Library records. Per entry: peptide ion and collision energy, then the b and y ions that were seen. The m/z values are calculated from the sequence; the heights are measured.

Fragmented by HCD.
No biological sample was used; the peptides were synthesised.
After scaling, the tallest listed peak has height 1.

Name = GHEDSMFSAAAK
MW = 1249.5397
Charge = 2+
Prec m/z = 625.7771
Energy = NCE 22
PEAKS
mass:147.1128 | ab:0.09 | ion:y1,
mass:195.0876 | ab:0.93 | ion:b2,
mass:218.1499 | ab:0.12 | ion:y2,
mass:289.1870 | ab:0.06 | ion:y3,
mass:324.1302 | ab:0.35 | ion:b3,
mass:360.2242 | ab:0.04 | ion:y4,
mass:439.1572 | ab:0.12 | ion:b4,
mass:447.2562 | ab:0.07 | ion:y5,
mass:481.6873 | ab:0.03 | ion:b9^2+,
mass:517.2058 | ab:0.06 | ion:b10^2+,
mass:526.1892 | ab:0.04 | ion:b5,
mass:552.7244 | ab:0.02 | ion:b11^2+,
mass:594.3246 | ab:0.10 | ion:y6,
mass:597.2664 | ab:0.21 | ion:y11^2+,
mass:657.2297 | ab:0.06 | ion:b6,
mass:725.3651 | ab:0.07 | ion:y7,
mass:804.2981 | ab:0.06 | ion:b7,
mass:812.3971 | ab:0.15 | ion:y8,
mass:891.3301 | ab:0.02 | ion:b8,
mass:927.4241 | ab:0.39 | ion:y9,
mass:962.3672 | ab:0.04 | ion:b9,
mass:1033.4044 | ab:0.10 | ion:b10,
mass:1056.4667 | ab:1.00 | ion:y10,
mass:1104.4415 | ab:0.11 | ion:b11
//

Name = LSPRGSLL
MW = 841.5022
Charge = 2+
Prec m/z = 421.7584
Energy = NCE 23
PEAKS
mass:132.1019 | ab:0.24 | ion:y1,
mass:201.1234 | ab:0.53 | ion:b2,
mass:245.1860 | ab:0.03 | ion:y2,
mass:256.1530 | ab:0.01 | ion:b5^2+,
mass:299.6690 | ab:0.01 | ion:b6^2+,
mass:321.7003 | ab:0.61 | ion:y6^2+,
mass:332.2180 | ab:0.01 | ion:y3,
mass:356.2110 | ab:0.05 | ion:b7^2+,
mass:365.2163 | ab:0.05 | ion:y7^2+,
mass:389.2395 | ab:0.01 | ion:y4,
mass:454.2773 | ab:0.01 | ion:b4,
mass:511.2987 | ab:0.09 | ion:b5,
mass:545.3406 | ab:0.01 | ion:y5,
mass:598.3307 | ab:0.09 | ion:b6,
mass:642.3933 | ab:1.00 | ion:y6,
mass:711.4148 | ab:0.26 | ion:b7,
mass:729.4254 | ab:0.21 | ion:y7
//

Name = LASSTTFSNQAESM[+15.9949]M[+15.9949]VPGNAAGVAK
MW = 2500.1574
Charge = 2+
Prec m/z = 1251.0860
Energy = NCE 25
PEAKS
mass:218.1499 | ab:0.05 | ion:y2,
mass:317.2183 | ab:0.02 | ion:y3,
mass:374.2398 | ab:0.13 | ion:y4,
mass:445.2769 | ab:0.08 | ion:y5,
mass:516.3140 | ab:0.05 | ion:y6,
mass:687.3784 | ab:0.02 | ion:y8,
mass:784.4312 | ab:1.00 | ion:y9,
mass:883.4996 | ab:0.06 | ion:y10,
mass:1021.4695 | ab:0.02 | ion:y20^2+,
mass:1030.5350 | ab:0.06 | ion:y11,
mass:1037.4899 | ab:0.08 | ion:b10,
mass:1108.5270 | ab:0.05 | ion:b11,
mass:1159.0254 | ab:0.06 | ion:y23^2+,
mass:1177.5704 | ab:0.03 | ion:y12,
mass:1237.5696 | ab:0.08 | ion:b12,
mass:1264.6024 | ab:0.15 | ion:y13,
mass:1393.6450 | ab:0.12 | ion:y14,
mass:1464.6821 | ab:0.10 | ion:y15,
mass:1592.7407 | ab:0.03 | ion:y16,
mass:1706.7837 | ab:0.03 | ion:y17,
mass:1717.7407 | ab:0.27 | ion:b16,
mass:1793.8157 | ab:0.07 | ion:y18,
mass:1940.8840 | ab:0.02 | ion:y19
//